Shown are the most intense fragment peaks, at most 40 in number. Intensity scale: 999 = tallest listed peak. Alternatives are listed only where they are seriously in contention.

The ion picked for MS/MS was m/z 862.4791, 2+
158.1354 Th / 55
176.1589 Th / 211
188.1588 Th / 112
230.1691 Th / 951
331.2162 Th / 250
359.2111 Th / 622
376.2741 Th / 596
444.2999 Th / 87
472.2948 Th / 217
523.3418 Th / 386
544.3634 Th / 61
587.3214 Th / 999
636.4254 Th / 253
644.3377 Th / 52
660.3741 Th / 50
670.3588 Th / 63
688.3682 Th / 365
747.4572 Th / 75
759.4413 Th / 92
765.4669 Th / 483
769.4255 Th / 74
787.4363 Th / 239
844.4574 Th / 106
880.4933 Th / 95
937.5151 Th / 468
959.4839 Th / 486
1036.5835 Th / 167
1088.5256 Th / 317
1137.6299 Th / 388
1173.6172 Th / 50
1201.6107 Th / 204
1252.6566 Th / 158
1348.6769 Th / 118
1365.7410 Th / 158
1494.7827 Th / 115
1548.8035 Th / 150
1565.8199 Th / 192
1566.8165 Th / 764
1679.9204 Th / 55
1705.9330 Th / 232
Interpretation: (+229.16)-ELDTVGDELFK(+229.16), 99%
Chemical formula: C72[13C]8H128N14[15N]2O25; Calculated monoisotopic mass: 1722.9446 Da; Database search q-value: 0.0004; Protein match: Uncharacterized protein (NEMVEDRAFT_v1g160673, A7RMS6); Taxon: Nematostella vectensis; Order not shown by the fragments: none
Labelled peaks: 376.2741 (y1), 523.3418 (y2), 636.4254 (y3), 765.4669 (y4), 880.4933 (y5), 937.5151 (y6), 1036.5835 (y7), 1137.6299 (y8), 1252.6566 (y9), 1365.7410 (y10), 359.2111 (b1), 472.2948 (b2), 587.3214 (b3), 688.3682 (b4), 787.4363 (b5), 844.4574 (b6), 959.4839 (b7), 1088.5256 (b8), 1201.6107 (b9), 1348.6769 (b10), 747.4572 (y4-H2O), 670.3588 (b4-H2O), 769.4255 (b5-H2O), 331.2162 (a1), 444.2999 (a2), 660.3741 (a4), 759.4413 (a5), 1173.6172 (a9), 230.1691 (tag ion)

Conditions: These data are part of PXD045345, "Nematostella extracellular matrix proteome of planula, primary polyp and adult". The analysed material came from Nematostella vectensis. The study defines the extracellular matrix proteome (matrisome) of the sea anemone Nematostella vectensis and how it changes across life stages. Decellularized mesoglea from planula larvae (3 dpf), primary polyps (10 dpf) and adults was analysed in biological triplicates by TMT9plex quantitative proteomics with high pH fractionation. Sample conditions: material: decellularized mesoglea (extracellular matrix). Digestion enzyme: trypsin. MS used: Q Exactive.